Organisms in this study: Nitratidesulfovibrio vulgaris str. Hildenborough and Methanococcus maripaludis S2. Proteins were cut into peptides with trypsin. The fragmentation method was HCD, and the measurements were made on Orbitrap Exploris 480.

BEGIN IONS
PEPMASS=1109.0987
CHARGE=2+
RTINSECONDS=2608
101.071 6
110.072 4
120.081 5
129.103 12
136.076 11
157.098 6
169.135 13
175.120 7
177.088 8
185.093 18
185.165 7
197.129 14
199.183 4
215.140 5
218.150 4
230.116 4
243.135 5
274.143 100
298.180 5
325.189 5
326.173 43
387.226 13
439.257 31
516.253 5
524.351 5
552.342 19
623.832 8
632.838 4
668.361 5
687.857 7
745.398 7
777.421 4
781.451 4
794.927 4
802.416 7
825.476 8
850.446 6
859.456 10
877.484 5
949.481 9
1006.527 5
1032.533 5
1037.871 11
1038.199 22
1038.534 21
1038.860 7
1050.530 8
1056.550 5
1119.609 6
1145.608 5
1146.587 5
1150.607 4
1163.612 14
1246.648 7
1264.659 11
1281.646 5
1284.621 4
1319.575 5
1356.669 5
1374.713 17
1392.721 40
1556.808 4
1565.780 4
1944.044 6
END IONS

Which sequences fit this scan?
SWIEKGTFTLTQPVELLPSA
Confidence: high, 99%
Other contenders: none in contention

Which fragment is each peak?
y2 +SA: 177.088
y3 +P: 274.143
y4 +L: 387.226
y8: 825.476
b4: 516.253
b7 +KGT: 802.416
b8 +F: 949.481
b9 +T: 1050.530
b10 +L: 1163.612
b11 +T: 1264.659
b11++: 632.838
b12 +Q: 1392.721
b13++ +P: 745.398
b14++ +V: 794.927
b15++ +E: 859.456
b17 +LL: 1944.044
y15-NH3: 1556.808
b9-H2O: 1032.533
b10-H2O: 1145.608
b10-NH3: 1146.587
b11-H2O: 1246.648
b11-H2O++: 623.832
b12-H2O: 1374.713
b12-H2O++: 687.857
b15-H2O++: 850.446
PS-CO internal: 157.098
PV-CO internal: 169.135
PS internal: 185.093
PV internal: 197.129
TL internal: 215.140
TQ internal: 230.116
IE internal: 243.135
LPS internal: 298.180
QPV internal: 325.189
PVE internal: 326.173
PVEL internal: 439.257
PVELL internal: 552.342
imm Q: 101.071
imm F: 120.081

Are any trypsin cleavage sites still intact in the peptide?
1, on the C-terminal side of K5.

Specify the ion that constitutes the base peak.
That's y3 at m/z 274.143, in other words the last 3 residues (PSA), charge 1+.

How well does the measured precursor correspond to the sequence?
The calculated m/z is 1109.0937, so the error is +4.5 ppm.

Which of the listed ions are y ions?
y2, y3, y4 and y8.